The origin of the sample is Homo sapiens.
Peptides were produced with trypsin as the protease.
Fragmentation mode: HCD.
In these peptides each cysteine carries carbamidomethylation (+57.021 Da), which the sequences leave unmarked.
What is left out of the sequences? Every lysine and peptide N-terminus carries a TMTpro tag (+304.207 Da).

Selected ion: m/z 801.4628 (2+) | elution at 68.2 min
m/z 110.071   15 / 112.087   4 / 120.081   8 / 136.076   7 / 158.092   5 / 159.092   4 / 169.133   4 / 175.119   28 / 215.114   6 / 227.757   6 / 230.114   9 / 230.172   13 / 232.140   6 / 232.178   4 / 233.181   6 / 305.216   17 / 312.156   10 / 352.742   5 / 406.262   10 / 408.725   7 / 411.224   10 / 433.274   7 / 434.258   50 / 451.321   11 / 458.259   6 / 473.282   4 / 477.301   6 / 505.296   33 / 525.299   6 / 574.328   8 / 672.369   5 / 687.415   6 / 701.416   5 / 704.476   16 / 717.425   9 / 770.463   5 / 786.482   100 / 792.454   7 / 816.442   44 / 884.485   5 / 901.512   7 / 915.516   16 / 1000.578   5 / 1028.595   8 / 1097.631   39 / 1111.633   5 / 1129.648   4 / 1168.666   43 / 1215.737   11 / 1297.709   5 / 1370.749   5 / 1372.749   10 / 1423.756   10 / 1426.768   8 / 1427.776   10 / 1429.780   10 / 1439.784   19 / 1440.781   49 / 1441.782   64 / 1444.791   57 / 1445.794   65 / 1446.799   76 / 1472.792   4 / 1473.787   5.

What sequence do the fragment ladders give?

Converting the precursor at m/z 801.4628 (2+) to neutral mass gives 1600.911 Da.

y-ion series, C-terminus onward, starting at 19.018 (water plus a proton):
y1 175.119: +156.101 = R
y2 232.140: +57.021 = G
y4 473.282: +241.142 = possibly L/I + Q (order not shown)
y5 574.328: +101.046 = T
y6 687.415: +113.087 = L/I
y7 786.482: +99.067 = V
y8 901.512: +115.030 = D
y9 1000.578: +99.066 = V
y10 1097.631: +97.053 = P
y11 1168.666: +71.035 = A
What remains between the final y ion and the whole peptide (MH+)? 433.25 = E with the terminal +304.21

b-ion series, N-terminus onward, starting at 1.007 (a proton):
b1 434.258: +433.251 = E with the terminal +304.21
b2 505.296: +71.038 = A
b4 701.416: +196.120 = possibly P + V (order not shown)
b5 816.442: +115.026 = D
b6 915.516: +99.074 = V
b7 1028.595: +113.079 = L/I
b8 1129.648: +101.053 = T

Together the steps give EAPVDVLT[241.142]GR, with each open stretch written as its mass. Any L could be I.

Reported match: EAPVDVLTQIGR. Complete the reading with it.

241.142 Da is QI, whose residues add up to 241.143.
Peptide mass: 1600.911 Da (calculated).

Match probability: 0.99
Ions assigned: y1 at 175.119; y2 at 232.140; y4 at 473.282; y5 at 574.328; y6 at 687.415; y7 at 786.482; y8 at 901.512; y9 at 1000.578; y10 at 1097.631; y11 at 1168.666; b1 at 434.258; b2 at 505.296; b4 at 701.416; b5 at 816.442; b6 at 915.516; b7 at 1028.595; b8 at 1129.648; y1-NH3 at 158.092; y2-NH3 at 215.114; y8-NH3 at 884.485; b8-H2O at 1111.633; a1 at 406.262; a2 at 477.301; precursor-H2O(2+) at 792.454; internal-TQ at 230.114; internal-PVD at 312.156; internal-PVDV at 411.224; immonium R-NH3 at 112.087; intact tag at 305.216